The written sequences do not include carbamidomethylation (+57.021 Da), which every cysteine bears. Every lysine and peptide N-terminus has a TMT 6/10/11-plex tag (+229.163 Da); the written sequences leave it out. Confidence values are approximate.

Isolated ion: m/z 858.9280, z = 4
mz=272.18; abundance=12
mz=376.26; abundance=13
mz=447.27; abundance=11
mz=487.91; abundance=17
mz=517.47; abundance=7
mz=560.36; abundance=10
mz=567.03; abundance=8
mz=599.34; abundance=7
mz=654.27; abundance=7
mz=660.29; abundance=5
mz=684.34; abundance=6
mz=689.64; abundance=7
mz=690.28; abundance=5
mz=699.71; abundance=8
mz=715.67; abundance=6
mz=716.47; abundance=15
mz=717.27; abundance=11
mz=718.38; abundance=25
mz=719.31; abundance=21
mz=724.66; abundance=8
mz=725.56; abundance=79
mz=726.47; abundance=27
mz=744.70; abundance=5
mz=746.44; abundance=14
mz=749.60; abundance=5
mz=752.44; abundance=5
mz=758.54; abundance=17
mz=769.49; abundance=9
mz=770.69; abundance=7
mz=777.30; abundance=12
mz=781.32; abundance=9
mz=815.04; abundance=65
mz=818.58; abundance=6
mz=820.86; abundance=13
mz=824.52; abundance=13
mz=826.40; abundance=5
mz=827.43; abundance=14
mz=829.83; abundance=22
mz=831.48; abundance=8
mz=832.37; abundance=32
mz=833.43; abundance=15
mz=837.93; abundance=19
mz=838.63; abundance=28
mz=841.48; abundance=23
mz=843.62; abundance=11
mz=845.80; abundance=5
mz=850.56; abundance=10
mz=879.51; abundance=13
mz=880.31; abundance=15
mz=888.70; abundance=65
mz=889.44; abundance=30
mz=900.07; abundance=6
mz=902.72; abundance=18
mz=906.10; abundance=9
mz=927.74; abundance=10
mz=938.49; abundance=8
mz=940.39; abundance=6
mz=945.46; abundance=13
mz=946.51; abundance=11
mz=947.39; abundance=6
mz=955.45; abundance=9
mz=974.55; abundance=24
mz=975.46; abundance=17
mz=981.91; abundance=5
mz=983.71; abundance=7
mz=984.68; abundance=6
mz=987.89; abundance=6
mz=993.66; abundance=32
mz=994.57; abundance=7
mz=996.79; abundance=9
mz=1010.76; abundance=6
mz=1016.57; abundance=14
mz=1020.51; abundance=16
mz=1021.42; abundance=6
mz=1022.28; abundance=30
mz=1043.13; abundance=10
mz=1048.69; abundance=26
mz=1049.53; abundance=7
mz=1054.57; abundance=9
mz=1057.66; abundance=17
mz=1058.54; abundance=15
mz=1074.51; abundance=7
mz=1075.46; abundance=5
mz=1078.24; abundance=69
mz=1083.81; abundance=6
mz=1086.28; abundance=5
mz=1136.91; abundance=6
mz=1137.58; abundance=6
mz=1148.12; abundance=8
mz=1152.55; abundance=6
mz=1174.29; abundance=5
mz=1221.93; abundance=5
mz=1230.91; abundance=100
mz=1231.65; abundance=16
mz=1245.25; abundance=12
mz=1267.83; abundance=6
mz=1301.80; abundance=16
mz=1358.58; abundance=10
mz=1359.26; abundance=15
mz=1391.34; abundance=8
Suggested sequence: GSLSTTSHFSSQPQTPIQGTSELNPFSDPR, probability 99%
Monoisotopic mass: 3431.6796 Da
Mass error: +0.9 ppm
Explained intensity: 25%
Cleavages seen: 12 of 29
Source protein: Runt-related transcription factor 3 (RUNX3, Q13761)
Protein positions: 217-246
Measured neutral mass: 3431.683 Da
Stretches of unproven order: G1-Q12, P13-Q14, P16-I17, P25-D28, P29-R30
Fragment annotation: y2 = 272.18, y6 = 718.38, y7 = 832.37, y8 = 945.46, y9 = 1074.51, y12++ = 660.29, y15++ = 829.83, b12++ = 725.56, b14++ = 837.93, b15++ = 888.70, b17++ = 993.66, b18++ = 1057.66, b19++ = 1086.28, b20++ = 1136.91, b24++ = 1358.58, y7 isotope = 833.43, y9 isotope = 1075.46

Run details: The sample was taken from Homo sapiens. Enzyme: trypsin. These are CID spectra acquired on Orbitrap Fusion Lumos. Low-resolution MS/MS; allow 0.5 m/z on fragment masses.